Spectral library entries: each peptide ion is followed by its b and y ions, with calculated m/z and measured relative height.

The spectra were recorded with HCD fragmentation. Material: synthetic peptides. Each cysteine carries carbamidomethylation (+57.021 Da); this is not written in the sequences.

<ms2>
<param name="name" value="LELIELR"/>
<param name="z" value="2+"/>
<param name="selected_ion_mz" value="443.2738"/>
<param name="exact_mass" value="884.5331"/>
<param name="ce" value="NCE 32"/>
<productMz>175.119 243.134 288.203 356.218 417.246 530.330 643.414 772.456</productMz>
<rel>110 420 270 70 220 340 999 400</rel>
<assignment>"y1" "b2" "y2" "b3" "y3" "y4" "y5" "y6"</assignment>
</ms2>

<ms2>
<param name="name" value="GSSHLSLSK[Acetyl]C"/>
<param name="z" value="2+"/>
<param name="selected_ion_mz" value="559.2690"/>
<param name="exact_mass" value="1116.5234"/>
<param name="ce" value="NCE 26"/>
<productMz>179.048 349.154 369.152 436.186 470.248 482.236 549.270 569.268 682.352 749.386 769.384 939.489</productMz>
<rel>999 390 60 180 50 140 30 130 300 30 260 410</rel>
<assignment>"y1" "y2" "b4" "y3" "b9^2" "b5" "y4" "b6" "b7" "y6" "b8" "b9"</assignment>
</ms2>

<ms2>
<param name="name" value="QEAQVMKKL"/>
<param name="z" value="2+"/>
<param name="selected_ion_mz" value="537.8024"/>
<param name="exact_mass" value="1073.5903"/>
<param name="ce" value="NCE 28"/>
<productMz>132.102 258.108 260.197 329.146 388.292 472.255 519.332 618.401 746.459 817.496</productMz>
<rel>719 400 999 310 320 509 629 350 250 769</rel>
<assignment>"y1" "b2" "y2" "b3" "y3" "b8^2" "y4" "y5" "y6" "y7"</assignment>
</ms2>

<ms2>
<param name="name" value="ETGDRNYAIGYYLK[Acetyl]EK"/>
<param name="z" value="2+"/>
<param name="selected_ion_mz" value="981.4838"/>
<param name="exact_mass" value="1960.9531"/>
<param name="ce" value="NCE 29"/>
<productMz>147.113 276.155 446.261 454.199 539.252 559.247 559.345 620.783 673.290 702.315 722.408 780.414 836.353 866.439 885.472 907.390 916.963 942.493 1020.474 1055.577 1077.496 1126.614 1240.559 1403.623 1516.707 1686.812 1815.855</productMz>
<rel>320 460 999 30 80 70 480 50 40 90 340 340 150 30 90 300 250 549 529 190 280 130 440 390 460 190 50</rel>
<assignment>"y1" "y2" "y3" "b8^2" "b10^2" "b5" "y4" "b11^2" "b6" "b12^2" "y5" "y12^2" "b7" "y14^2" "y6" "b8" "y15^2" "y7" "b9" "y8" "b10" "y9" "b11" "b12" "b13" "b14" "b15"</assignment>
</ms2>

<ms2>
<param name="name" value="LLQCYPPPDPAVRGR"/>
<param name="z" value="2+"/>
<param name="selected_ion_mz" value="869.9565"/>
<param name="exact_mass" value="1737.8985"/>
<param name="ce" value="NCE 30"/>
<productMz>175.119 355.234 515.265 531.296 655.400 678.328 756.872 775.381 813.414 964.532 1061.585 1084.513</productMz>
<rel>30 50 30 160 999 100 50 40 20 20 160 150</rel>
<assignment>"y1" "b3" "b4" "y10^2" "y6" "b5" "y13^2" "b6" "y14^2" "y9" "y10" "b9"</assignment>
</ms2>

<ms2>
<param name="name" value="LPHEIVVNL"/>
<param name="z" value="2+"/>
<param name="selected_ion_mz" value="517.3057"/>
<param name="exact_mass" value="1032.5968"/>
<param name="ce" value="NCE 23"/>
<productMz>132.102 211.144 246.145 345.213 348.203 394.737 444.282 451.758 460.764 477.246 590.330 689.398 788.466 823.467 902.509 920.520</productMz>
<rel>280 20 689 170 10 100 40 230 10 80 160 679 999 10 629 20</rel>
<assignment>"y1" "b2" "y2" "y3" "b3" "b7^2" "y4" "b8^2" "y8^2" "b4" "b5" "b6" "b7" "y7" "b8" "y8"</assignment>
</ms2>

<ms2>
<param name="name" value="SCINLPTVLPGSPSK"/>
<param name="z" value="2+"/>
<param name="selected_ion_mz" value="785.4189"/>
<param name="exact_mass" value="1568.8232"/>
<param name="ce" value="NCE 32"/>
<productMz>147.113 248.070 331.198 361.154 418.230 475.197 491.782 572.304 588.281 685.388 784.456 885.504 982.557 998.534 1209.684 1322.768</productMz>
<rel>20 539 170 160 40 230 30 999 260 210 50 50 949 10 100 40</rel>
<assignment>"y1" "b2" "y3" "b3" "y4" "b4" "y10^2" "y6" "b5" "y7" "y8" "y9" "y10" "b9" "y12" "y13"</assignment>
</ms2>

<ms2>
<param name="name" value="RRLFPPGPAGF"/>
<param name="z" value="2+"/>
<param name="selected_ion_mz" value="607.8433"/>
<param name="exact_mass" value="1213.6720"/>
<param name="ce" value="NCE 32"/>
<productMz>166.086 223.108 294.145 335.711 384.237 391.198 412.748 448.219 461.275 496.793 525.304 545.272 573.362 642.325 789.393 824.489</productMz>
<rel>380 70 60 110 120 200 150 90 140 200 210 250 280 999 90 80</rel>
<assignment>"y1" "y2" "y3" "b5^2" "b6^2" "y4" "b7^2" "y5" "b8^2" "b9^2" "b10^2" "y6" "b4" "y7" "y8" "b7"</assignment>
</ms2>

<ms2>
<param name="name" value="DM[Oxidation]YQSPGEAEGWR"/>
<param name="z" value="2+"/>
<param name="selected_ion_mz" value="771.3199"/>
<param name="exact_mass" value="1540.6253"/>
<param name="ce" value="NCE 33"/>
<productMz>175.119 263.070 361.198 418.220 426.133 451.212 494.728 547.262 554.192 618.299 641.224 747.342 804.363 901.416 988.448 1116.507 1279.570</productMz>
<rel>100 699 30 220 170 30 20 70 40 190 50 30 120 999 679 170 180</rel>
<assignment>"y1" "b2" "y2" "y3" "b3" "y8^2" "y9^2" "y4" "b4" "y5" "b5" "y6" "y7" "y8" "y9" "y10" "y11"</assignment>
</ms2>